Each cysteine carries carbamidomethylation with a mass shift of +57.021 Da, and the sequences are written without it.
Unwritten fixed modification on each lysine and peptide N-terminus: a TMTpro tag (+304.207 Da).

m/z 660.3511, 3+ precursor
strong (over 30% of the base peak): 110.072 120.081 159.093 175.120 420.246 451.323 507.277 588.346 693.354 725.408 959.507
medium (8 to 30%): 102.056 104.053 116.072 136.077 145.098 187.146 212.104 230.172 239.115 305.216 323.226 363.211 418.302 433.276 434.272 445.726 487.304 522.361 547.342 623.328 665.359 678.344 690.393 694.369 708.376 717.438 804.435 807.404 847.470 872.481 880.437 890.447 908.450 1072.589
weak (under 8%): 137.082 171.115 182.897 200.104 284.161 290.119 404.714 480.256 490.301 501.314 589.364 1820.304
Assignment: NSWNTISFHTGAALR - fairly confident, 90%
Chemical formula: C82[13C]7H136N24[15N]2O25; Theoretical neutral mass: 1978.0345 Da; Error: -1.6 ppm; Share of listed intensity explained: 46%; Bond coverage: 7 of 14; From protein: Contactin-associated protein 1 (Cntnap1, O54991); Protein's organism: Mus musculus; Residues whose order the peaks leave open: N1-T5, G11-L14
Peak identities: imm(H) 110.072; imm(F) 120.081; imm(W) 159.093; y1 175.120; internal-GAA 200.104; internal-HT 239.115; cleaved tag 305.216; y7 2+ 363.211; y9 2+ 480.256; y5 487.304; y6 588.346; y7-NH3 708.376; y7 725.408; y8 872.481; b5-NH3 890.447; y9 959.507; y10 1072.589

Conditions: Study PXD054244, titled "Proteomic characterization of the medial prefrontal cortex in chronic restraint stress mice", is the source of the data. In terms of species, the sample is from Mus musculus. Digestion protease: trypsin. Acquired on Orbitrap Fusion Lumos.